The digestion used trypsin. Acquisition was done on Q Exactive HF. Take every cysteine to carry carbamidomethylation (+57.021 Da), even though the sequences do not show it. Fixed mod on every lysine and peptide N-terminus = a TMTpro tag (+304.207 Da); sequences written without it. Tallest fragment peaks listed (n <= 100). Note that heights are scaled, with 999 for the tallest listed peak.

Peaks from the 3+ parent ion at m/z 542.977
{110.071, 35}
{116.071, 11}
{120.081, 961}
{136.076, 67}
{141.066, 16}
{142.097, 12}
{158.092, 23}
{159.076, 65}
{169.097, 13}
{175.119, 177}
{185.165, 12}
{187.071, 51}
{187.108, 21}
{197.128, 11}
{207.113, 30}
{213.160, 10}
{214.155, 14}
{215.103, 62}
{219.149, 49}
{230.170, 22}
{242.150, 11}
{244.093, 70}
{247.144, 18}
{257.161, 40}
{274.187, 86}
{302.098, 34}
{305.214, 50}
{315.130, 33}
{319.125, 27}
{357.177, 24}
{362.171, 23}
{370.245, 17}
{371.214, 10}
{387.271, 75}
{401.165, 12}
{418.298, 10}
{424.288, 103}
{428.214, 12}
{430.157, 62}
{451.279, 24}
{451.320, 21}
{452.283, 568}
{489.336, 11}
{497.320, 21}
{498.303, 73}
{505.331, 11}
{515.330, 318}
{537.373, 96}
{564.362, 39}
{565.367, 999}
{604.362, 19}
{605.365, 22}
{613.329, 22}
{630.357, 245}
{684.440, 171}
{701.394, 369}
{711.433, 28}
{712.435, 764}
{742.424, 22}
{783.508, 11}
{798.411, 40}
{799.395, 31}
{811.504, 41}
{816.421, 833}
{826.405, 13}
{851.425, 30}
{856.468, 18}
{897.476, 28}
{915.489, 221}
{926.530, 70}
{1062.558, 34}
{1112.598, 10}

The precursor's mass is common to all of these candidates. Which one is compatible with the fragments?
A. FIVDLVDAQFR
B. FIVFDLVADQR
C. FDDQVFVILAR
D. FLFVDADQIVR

D, that is, FLFVDADQIVR.

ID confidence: 99%
Matched peaks: y1 175.119 | y2 274.187 | y3 387.271 | y4 515.330 | y5 630.357 | y6 701.394 | y7 816.421 | y8 915.489 | y9 1062.558 | b1 452.283 | b2 565.367 | b3 712.435 | b4 811.504 | b5 926.530 | b7 1112.598 | y1-NH3 158.092 | y2-NH3 257.161 | y3-NH3 370.245 | y4-H2O 497.320 | y4-NH3 498.303 | y5-NH3 613.329 | y7-H2O 798.411 | y7-NH3 799.395 | y8-H2O 897.476 | a1 424.288 | a2 537.373 | a3 684.440 | a4 783.508 | internal-DA-CO 159.076 | internal-IV-CO 185.165 | internal-DA 187.071 | internal-VD-CO 187.108 | internal-IV 213.160 | internal-QI-CO 214.155 | internal-VD 215.103 | internal-FV-CO 219.149 | internal-QI 242.150 | internal-DQ 244.093 | internal-FV 247.144 | internal-DAD 302.098 | internal-ADQ 315.130 | internal-DQI 357.177 | internal-FVD 362.171 | internal-VDAD 401.165 | internal-ADQI 428.214 | internal-DADQ 430.157 | Imm-F 120.081 | whole tag 305.214